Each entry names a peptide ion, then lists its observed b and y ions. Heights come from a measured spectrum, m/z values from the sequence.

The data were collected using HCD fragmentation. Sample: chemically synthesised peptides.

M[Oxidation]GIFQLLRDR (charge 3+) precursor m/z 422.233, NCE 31
175.119 15 y1+
205.064 5 b2+
223.627 1 y3++
280.169 2 y4++
290.146 4 y2+
318.148 4 b3+
336.711 12 y5++
400.741 16 y6++
474.275 100 y7++
530.817 14 y8++
559.331 39 y4+
672.415 1 y5+

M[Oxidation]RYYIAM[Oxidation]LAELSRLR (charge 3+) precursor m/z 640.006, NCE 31
175.119 56 y1+
322.714 33 y5++
481.217 22 b7++
588.332 100 y10++
807.937 22 y13++
814.392 11 b6+

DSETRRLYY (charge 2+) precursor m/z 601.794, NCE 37
182.081 47 y1+
203.066 19 b2+
332.109 4 b3+
345.145 18 y2+
373.183 30 b6++
385.719 3 y5++
429.725 7 b7++
436.243 46 y6++
458.229 2 y3+
500.764 4 y7++
511.257 15 b8++
544.280 100 y8++
589.258 5 b5+
614.330 13 y4+
745.359 2 b6+

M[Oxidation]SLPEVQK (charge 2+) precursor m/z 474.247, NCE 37
147.113 17 y1+
235.075 44 b2+
275.171 26 y2+
300.671 36 y5++
348.159 21 b3+
374.240 37 y3+
503.282 13 y4+
574.254 1 b5+
600.335 100 y5+
713.419 11 y6+
800.451 4 y7+

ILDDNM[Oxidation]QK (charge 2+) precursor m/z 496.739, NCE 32
147.113 2 y1+
227.175 14 b2+
275.171 6 y2+
422.207 5 y3+
440.197 2 y7++
536.250 14 y4+
651.277 18 y5+
766.304 100 y6+
879.388 45 y7+

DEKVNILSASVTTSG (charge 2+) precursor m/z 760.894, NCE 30
163.071 93 y2+
245.077 13 b2+
264.119 73 y3+
365.167 62 y4+
373.172 23 b3+
406.729 21 b7++
450.245 33 b8++
464.235 11 y5+
472.240 57 b4+
485.764 11 b9++
529.280 51 b10++
551.267 13 y6+
586.283 43 b5+
622.304 11 y7+
629.338 39 b12++
699.367 100 b6+
709.336 18 y8+
812.451 86 b7+
822.420 14 y9+
899.483 38 b8+
935.504 5 y10+
970.520 46 b9+
1057.552 50 b10+
1156.621 26 b11+
1257.668 21 b12+

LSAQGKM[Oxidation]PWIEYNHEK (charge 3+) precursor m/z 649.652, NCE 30
147.113 15 y1+
201.123 60 b2+
276.155 15 y2+
413.214 20 y3+
415.215 5 b8++
508.255 20 b9++
527.257 10 y4+
585.336 10 b6+
608.293 10 y9++
690.321 45 y5+
732.371 20 b7+
774.369 50 y12++
819.363 100 y6+
838.398 10 y13++
873.917 45 y14++
917.433 65 y15++
932.447 80 y7+
1015.503 5 b9+
1118.526 5 y8+
1215.579 65 y9+

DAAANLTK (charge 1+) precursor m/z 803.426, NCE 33
147.113 14 y1+
187.071 35 b2+
248.160 44 y2+
258.108 100 b3+
329.146 58 b4+
361.245 45 y3+
443.188 57 b5+
475.287 42 y4+
546.325 31 y5+
556.273 54 b6+
617.362 14 y6+
657.320 11 b7+
688.399 16 y7+